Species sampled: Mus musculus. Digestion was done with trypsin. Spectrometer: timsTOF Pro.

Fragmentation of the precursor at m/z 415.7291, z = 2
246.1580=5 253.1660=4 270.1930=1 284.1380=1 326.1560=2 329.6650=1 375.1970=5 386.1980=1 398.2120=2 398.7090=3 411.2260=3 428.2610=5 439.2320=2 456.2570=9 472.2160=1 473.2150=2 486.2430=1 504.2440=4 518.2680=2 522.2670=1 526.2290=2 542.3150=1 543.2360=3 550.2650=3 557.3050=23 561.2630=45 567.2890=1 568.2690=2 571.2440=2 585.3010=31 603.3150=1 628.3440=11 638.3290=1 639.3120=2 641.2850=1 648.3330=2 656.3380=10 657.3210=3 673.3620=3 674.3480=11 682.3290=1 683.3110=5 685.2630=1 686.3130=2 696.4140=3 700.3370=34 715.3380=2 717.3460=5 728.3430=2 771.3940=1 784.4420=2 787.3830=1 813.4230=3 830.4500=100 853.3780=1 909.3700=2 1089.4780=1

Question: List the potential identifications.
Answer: LRGEEAR
Conf.: 99%

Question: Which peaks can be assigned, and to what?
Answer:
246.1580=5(y2) 253.1660=4(b2-NH3) 270.1930=1(b2) 284.1380=1(n/a) 326.1560=2(n/a) 329.6650=1(n/a) 375.1970=5(y3) 386.1980=1(n/a) 398.2120=2(n/a) 398.7090=3(n/a) 411.2260=3(n/a) 428.2610=5(a4) 439.2320=2(b4-NH3) 456.2570=9(b4) 472.2160=1(int. RGEE) 473.2150=2(n/a) 486.2430=1(n/a) 504.2440=4(y4) 518.2680=2(n/a) 522.2670=1(n/a) 526.2290=2(n/a) 542.3150=1(n/a) 543.2360=3(n/a) 550.2650=3(n/a) 557.3050=23(a5) 561.2630=45(y5) 567.2890=1(b5-H2O) 568.2690=2(b5-NH3) 571.2440=2(n/a) 585.3010=31(b5) 603.3150=1(n/a) 628.3440=11(a6) 638.3290=1(b6-H2O) 639.3120=2(b6-NH3) 641.2850=1(n/a) 648.3330=2(n/a) 656.3380=10(b6) 657.3210=3(n/a) 673.3620=3(n/a) 674.3480=11(n/a) 682.3290=1(n/a) 683.3110=5(n/a) 685.2630=1(n/a) 686.3130=2(n/a) 696.4140=3(n/a) 700.3370=34(y6-NH3) 715.3380=2(n/a) 717.3460=5(n/a) 728.3430=2(n/a) 771.3940=1(n/a) 784.4420=2(n/a) 787.3830=1(n/a) 813.4230=3(n/a) 830.4500=100(precursor) 853.3780=1(n/a) 909.3700=2(n/a) 1089.4780=1(n/a)

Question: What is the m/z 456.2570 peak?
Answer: The peak at m/z 456.2570 comes from b4, that is, the first 4 residues (LRGE), charge 1+.